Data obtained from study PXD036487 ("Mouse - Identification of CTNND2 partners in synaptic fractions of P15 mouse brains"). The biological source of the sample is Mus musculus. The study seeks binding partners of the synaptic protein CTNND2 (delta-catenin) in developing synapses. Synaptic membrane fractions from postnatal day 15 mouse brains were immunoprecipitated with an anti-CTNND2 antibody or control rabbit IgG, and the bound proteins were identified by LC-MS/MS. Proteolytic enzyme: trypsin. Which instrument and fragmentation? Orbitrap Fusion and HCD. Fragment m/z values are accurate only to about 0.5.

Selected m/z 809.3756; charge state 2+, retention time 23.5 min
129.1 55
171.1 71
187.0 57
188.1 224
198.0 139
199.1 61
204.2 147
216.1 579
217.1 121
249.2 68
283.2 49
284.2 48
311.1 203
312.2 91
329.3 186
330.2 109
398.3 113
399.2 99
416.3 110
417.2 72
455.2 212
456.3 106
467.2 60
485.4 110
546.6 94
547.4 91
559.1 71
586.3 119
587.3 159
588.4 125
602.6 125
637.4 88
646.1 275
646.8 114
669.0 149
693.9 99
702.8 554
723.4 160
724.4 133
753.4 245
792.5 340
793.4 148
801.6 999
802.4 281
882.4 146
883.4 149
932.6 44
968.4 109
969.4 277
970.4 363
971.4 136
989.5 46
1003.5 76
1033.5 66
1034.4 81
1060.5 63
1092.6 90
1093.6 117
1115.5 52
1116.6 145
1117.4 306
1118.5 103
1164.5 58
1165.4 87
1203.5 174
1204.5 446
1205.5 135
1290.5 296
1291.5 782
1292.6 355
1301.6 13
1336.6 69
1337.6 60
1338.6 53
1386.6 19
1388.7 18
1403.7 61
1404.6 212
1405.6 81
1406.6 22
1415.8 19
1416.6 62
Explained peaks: y1-H2O (129.1); y2-NH3 (187.0); a2 (188.1); b2-H2O (198.0); y2 (204.2); b2 (216.1); b3-H2O (311.1); b3 (329.3); y4 (398.3); b4 (416.3); y5 (455.2); y6 (586.3); y7 (723.4); y10 (968.4); y11 (1115.5); b12-NH3 (1203.5); a14 (1386.6)
Leading candidate: NTLSSFSSAHMGGHGK, almost certain, 99%
Mods: none
Molecular formula: C67H104N22O23S
Mass error: +0.1 ppm
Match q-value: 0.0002
From protein: Myotubularin-related protein 5 (Sbf1, Q6ZPE2)
Protein positions: 1262-1277
Taxon: Mus musculus
Observed mass: 1616.737 Da